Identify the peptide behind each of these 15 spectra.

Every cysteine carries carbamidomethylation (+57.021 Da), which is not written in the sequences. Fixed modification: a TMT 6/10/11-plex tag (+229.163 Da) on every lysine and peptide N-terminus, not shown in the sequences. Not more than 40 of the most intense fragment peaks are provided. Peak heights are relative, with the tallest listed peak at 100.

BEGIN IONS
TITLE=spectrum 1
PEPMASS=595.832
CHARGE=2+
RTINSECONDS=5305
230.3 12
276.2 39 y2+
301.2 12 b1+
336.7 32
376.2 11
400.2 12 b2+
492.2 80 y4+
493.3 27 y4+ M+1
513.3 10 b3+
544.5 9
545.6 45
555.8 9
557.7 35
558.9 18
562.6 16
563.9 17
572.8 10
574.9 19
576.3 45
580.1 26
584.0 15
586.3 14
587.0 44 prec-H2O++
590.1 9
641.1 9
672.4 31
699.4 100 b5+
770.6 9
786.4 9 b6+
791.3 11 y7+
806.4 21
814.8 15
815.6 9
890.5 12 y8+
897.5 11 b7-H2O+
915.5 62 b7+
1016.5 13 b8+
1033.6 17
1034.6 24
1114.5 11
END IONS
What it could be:
1) AVIADSETR: 0.99
Stretches of unproven order: A4-D5

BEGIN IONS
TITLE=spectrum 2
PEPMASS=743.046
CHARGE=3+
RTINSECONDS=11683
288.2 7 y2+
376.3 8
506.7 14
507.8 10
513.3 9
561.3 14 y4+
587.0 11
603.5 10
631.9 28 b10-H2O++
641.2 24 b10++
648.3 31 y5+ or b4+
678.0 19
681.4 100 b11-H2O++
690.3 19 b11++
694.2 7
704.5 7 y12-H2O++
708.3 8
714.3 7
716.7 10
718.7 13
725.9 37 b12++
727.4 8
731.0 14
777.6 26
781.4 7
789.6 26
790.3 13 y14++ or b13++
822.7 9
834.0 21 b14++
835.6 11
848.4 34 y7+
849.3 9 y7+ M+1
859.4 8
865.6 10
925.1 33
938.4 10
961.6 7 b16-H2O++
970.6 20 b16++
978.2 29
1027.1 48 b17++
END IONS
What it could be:
1) IM(ox)SAGPTFETVAESCLLR: 0.90
Stretches of unproven order: I1-T10, E13-S14, C15-L16

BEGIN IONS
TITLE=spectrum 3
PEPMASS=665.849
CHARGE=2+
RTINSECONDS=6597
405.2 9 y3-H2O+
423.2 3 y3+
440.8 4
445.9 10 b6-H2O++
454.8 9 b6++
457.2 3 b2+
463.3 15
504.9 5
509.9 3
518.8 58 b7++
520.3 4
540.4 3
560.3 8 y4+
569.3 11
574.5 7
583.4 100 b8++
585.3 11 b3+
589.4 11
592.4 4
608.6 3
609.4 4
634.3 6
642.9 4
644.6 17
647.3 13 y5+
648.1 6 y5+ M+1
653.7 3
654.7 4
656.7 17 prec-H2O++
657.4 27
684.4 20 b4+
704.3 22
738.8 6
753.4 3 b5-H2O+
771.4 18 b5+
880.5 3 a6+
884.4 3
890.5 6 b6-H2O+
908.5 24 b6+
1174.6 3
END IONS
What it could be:
1) NIQVSHQEF: 0.99
Stretches of unproven order: N1-I2

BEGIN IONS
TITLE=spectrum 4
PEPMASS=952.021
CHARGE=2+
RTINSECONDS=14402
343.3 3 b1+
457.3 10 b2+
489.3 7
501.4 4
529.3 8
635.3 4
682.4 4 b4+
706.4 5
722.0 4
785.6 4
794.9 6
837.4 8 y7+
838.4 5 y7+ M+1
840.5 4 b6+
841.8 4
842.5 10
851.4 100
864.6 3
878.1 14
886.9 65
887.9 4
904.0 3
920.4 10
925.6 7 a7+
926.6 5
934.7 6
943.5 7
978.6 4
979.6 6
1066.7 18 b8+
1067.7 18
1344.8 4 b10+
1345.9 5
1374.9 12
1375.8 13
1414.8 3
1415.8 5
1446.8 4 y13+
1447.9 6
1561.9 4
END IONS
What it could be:
1) LNPQTGLIDYDQLAL: 0.90
Stretches of unproven order: P3-Q4, T5-G6, D9-Y10, D11-L15

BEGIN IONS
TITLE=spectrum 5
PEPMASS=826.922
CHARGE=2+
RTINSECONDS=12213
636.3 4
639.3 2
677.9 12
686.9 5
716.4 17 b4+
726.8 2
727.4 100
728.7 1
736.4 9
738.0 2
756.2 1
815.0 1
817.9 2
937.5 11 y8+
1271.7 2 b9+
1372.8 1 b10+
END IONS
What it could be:
1) CNLVPTDEITVY: 0.90
Stretches of unproven order: C1-V4, P5-I9, V11-Y12

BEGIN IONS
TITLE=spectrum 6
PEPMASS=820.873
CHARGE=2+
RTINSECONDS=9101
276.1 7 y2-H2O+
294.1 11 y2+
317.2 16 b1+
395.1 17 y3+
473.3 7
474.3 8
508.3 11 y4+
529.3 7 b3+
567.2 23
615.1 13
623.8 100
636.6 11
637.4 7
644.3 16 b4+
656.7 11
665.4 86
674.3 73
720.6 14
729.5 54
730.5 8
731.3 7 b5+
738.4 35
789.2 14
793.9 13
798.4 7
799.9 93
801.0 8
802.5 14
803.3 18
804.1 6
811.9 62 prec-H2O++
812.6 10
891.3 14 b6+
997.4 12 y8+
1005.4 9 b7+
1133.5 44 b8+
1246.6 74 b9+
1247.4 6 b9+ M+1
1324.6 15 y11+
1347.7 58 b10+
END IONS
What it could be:
1) SPDDSCNQLTQF: 0.99
Stretches of unproven order: P2-D3, Q11-F12

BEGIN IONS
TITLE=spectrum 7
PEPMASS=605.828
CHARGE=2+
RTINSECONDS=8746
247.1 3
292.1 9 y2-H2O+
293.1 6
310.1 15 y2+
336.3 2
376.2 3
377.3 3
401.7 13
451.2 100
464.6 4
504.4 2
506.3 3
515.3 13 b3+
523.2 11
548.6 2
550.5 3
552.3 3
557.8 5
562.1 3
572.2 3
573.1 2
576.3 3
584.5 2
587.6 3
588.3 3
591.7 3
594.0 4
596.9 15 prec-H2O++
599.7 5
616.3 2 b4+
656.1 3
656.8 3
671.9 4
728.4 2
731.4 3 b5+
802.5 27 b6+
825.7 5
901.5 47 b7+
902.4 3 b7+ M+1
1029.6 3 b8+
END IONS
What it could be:
1) TLATDAVQY: 0.99
Stretches of unproven order: T1-A3

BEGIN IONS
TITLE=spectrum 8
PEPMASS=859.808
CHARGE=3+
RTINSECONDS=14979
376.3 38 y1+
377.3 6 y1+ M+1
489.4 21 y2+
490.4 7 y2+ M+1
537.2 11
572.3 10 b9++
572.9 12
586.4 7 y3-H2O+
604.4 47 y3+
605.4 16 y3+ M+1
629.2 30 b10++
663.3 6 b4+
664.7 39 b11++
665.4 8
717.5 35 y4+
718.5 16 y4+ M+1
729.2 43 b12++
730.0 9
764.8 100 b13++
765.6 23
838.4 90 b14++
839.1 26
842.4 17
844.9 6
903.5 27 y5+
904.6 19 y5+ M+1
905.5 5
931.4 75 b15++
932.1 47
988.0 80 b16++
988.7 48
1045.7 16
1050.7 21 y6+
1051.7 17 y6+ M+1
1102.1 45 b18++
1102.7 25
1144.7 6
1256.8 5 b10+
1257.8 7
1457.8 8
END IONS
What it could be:
1) TCATPLQAALAEAFWIDIK: 0.90
Stretches of unproven order: T1-T4, P5-A9

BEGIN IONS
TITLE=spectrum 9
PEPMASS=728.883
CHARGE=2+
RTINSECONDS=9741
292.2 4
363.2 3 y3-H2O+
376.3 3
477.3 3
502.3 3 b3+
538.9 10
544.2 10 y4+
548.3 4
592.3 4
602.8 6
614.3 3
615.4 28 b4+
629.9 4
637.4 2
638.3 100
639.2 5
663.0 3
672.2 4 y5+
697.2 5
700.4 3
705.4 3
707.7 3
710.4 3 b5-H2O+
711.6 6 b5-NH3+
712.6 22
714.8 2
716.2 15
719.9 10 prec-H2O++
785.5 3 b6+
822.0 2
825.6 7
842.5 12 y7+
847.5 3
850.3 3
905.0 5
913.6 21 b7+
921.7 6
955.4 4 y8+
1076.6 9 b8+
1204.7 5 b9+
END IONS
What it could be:
1) SNAILGQYQAY: 0.99
Stretches of unproven order: S1-A3, L5-G6, A10-Y11

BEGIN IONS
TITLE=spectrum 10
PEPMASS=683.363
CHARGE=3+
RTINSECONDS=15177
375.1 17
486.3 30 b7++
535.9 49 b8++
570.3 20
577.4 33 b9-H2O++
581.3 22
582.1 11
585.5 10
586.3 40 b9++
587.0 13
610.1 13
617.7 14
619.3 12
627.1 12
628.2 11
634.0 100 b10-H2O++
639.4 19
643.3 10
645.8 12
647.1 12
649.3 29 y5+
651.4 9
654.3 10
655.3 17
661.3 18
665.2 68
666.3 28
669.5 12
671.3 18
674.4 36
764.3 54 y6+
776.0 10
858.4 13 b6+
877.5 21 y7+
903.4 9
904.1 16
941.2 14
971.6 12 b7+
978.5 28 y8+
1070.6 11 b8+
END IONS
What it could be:
1) VVFGPELVTLDPEEQF: 0.90
Stretches of unproven order: V1-E6, P12-F16

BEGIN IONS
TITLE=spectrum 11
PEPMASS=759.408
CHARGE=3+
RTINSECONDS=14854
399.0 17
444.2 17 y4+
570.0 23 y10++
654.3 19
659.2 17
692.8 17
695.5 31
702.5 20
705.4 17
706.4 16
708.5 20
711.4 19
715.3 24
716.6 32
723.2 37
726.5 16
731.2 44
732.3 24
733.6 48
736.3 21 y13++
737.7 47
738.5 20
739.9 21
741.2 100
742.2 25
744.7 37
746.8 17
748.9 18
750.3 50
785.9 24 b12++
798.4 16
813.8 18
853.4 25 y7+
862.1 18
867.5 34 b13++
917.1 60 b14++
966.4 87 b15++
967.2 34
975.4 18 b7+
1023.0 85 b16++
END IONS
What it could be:
1) YDPSIGIYGLDFYVVLGR: 0.90
Stretches of unproven order: Y1-I5, G6-I7, G9-D11, G17-R18

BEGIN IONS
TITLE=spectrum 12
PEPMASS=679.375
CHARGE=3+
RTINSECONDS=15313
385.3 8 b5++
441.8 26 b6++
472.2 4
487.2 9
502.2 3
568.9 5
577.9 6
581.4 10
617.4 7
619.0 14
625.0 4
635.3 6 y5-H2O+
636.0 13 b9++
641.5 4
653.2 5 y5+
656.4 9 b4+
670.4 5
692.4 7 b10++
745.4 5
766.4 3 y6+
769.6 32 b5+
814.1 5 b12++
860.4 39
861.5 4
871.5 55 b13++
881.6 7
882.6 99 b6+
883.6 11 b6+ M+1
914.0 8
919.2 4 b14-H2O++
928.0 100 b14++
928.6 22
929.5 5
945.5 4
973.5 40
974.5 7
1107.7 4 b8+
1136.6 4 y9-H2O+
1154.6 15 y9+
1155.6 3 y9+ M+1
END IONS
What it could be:
1) ILAELLPQYLDQDLY: 0.90
Stretches of unproven order: I1-E4, P7-Q8, D11-Q12

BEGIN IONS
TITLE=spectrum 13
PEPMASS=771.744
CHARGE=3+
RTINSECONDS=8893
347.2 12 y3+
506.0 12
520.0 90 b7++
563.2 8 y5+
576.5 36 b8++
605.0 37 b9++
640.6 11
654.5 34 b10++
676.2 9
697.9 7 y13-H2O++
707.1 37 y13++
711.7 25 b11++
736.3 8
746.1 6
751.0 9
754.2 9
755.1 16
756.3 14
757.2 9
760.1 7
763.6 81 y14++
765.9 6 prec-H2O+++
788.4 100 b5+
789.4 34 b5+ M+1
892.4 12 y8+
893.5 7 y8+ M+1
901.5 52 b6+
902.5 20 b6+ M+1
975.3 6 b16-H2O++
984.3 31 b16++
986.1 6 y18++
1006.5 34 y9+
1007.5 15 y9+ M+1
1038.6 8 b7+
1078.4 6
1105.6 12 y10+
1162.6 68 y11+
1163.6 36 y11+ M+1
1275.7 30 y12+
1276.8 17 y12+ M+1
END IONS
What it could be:
1) LTTQDIHLGVNESLTDTAR: 0.99
Stretches of unproven order: T2-D5, E12-L14, T15-D16, T17-R19

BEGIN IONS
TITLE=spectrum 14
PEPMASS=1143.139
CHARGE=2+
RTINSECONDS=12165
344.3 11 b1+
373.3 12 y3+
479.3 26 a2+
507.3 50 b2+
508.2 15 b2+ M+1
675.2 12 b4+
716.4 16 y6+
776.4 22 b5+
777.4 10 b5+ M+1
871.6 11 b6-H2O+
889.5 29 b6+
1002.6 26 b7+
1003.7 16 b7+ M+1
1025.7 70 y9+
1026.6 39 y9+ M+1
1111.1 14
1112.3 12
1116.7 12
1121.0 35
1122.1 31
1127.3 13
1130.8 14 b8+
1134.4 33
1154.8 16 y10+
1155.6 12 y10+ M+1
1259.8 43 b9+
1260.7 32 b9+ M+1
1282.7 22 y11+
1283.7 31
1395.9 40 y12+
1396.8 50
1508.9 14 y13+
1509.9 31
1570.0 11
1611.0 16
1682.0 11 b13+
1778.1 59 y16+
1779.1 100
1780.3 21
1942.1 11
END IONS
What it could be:
1) NYPATIIQEPLVLTEPTR selected as M+1: 0.99
Stretches of unproven order: P3-A4, P10-V12, T14-E15, P16-R18

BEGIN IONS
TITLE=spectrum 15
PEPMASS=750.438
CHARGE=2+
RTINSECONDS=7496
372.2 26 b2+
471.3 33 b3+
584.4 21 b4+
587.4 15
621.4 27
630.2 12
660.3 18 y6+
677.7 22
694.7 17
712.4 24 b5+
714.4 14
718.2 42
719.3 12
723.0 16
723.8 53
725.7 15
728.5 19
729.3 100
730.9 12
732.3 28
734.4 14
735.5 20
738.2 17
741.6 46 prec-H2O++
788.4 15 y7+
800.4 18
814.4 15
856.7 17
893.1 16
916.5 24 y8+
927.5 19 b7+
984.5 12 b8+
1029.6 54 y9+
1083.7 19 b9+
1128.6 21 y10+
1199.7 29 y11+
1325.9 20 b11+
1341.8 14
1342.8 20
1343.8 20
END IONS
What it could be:
1) AAVLQQSGVLER: 0.99
Stretches of unproven order: L10-E11

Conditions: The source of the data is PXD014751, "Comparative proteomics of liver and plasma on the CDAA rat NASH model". Source organism: Rattus norvegicus. Sample conditions: strain: Han Wistar (RjHan:WI); time: 12 weeks on diet; diet: CDAA and CSAA animals mixed in one TMT plex. The proteins had been digested by trypsin. Acquired on Orbitrap Fusion Lumos with CID. Fragment masses are of low resolution, good to about 0.5 m/z.